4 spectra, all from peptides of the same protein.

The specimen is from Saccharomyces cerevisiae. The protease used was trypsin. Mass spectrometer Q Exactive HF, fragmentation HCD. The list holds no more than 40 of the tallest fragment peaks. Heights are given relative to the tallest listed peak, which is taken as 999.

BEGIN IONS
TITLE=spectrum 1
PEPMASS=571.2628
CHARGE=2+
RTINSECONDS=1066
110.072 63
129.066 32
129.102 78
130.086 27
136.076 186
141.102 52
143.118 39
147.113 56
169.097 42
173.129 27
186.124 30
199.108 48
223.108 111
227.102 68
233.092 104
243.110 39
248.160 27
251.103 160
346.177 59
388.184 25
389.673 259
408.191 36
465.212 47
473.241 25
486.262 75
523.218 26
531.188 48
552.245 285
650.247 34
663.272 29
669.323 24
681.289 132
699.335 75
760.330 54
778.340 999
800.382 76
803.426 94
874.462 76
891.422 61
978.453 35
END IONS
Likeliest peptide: YSIPESGC(+57.02)TK, 99%
Assigned peaks: 778.340: y7, 552.245: y5, 389.673: y7 2+, 136.076: imm. Y, 251.103: b2, 681.289: y6, 223.108: a2, 233.092: b2-H2O, 129.102: y1-H2O, 227.102: PE internal, 891.422: y8, 346.177: b3-H2O, 147.113: y1, 760.330: y7-H2O, 199.108: PE-CO internal, 531.188: PESGC(+57.02) internal, 465.212: y4, 408.191: y3, 978.453: y9, 663.272: y6-H2O, 130.086: y1-NH3, 248.160: y2

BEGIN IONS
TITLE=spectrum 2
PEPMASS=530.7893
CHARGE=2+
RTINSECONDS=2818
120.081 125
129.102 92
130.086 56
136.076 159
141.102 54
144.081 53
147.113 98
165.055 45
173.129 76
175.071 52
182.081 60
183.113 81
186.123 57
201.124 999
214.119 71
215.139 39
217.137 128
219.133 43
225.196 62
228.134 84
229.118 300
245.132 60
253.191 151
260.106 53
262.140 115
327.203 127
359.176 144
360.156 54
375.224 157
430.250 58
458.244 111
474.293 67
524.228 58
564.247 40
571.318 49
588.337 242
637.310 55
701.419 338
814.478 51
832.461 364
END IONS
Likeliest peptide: DLMINVLDK, 99%
Assigned peaks: 201.124: a2, 832.461: y7, 701.419: y6, 229.118: b2, 588.337: y5, 375.224: y3, 359.176: MIN internal, 217.137: LM-CO internal, 327.203: INV internal, 262.140: y2, 458.244: MINV internal, 147.113: y1, 129.102: y1-H2O, 228.134: IN internal, 214.119: NV internal, 474.293: y4, 245.132: LM internal, 186.123: NV-CO internal, 130.086: y1-NH3, 360.156: b3

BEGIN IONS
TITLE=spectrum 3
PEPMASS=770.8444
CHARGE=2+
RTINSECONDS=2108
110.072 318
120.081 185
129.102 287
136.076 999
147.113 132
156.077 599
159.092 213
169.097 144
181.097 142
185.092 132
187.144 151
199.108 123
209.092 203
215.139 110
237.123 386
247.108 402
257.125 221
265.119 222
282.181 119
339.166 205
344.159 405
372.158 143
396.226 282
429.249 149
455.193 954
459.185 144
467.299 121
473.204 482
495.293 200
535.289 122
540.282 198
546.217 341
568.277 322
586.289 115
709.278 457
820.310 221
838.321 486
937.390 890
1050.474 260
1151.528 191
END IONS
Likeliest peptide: EPYTIVEYSDSTH, 99%
Assigned peaks: 136.076: imm. Y, 937.390: y8, 156.077: y1, 838.321: y7, 473.204: b4-H2O, 709.278: y6, 344.159: y3, 247.108: YT-H2O internal, 237.123: YT-CO internal, 546.217: y5, 110.072: imm. H, 1050.474: y9, 265.119: YT internal, 257.125: y2, 820.310: y7-H2O, 209.092: b2-H2O, 1151.528: y10, 187.144: TI-CO internal, 459.185: y4, 372.158: b3-H2O, 199.108: a2, 586.289: b5-H2O, 215.139: TI internal

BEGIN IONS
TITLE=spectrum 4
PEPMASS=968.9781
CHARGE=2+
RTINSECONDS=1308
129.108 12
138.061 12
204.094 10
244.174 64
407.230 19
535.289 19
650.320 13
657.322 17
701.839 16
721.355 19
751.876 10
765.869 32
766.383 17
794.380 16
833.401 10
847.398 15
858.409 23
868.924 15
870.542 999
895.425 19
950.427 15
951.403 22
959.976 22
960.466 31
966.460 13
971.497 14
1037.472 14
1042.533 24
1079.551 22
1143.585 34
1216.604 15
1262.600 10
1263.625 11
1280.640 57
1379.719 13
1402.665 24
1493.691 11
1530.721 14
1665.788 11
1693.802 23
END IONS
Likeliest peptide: SLNENVHTALHADQYPK, 99%
Assigned peaks: 1280.640: y11, 1143.585: y10, 765.869: b14 2+, 960.466: precursor-NH3 2+, 1042.533: y9, 1402.665: b13, 1693.802: b15, 858.409: y7, 1079.551: b10, 959.976: precursor-H2O 2+, 407.230: y3, 721.355: y6, 895.425: b8, 535.289: y4, 657.322: b6, 766.383: a7, 794.380: b7, 701.839: b13 2+, 847.398: b15 2+, 1216.604: b11, 868.924: y15 2+, 1530.721: b14, 971.497: y8, 966.460: b9, 1379.719: y12, 650.320: y5, 1263.625: y11-NH3

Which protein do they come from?
Histone demethylase JHD2 (JHD2, P47156).

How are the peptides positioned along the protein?
EPYTIVEYSDSTH (98-110), SLNENVHTALHADQYPK (192-208), YSIPESGCTK (448-457), DLMINVLDK (561-569).

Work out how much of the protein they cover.
Out of 728 residues, 49; that is 7%.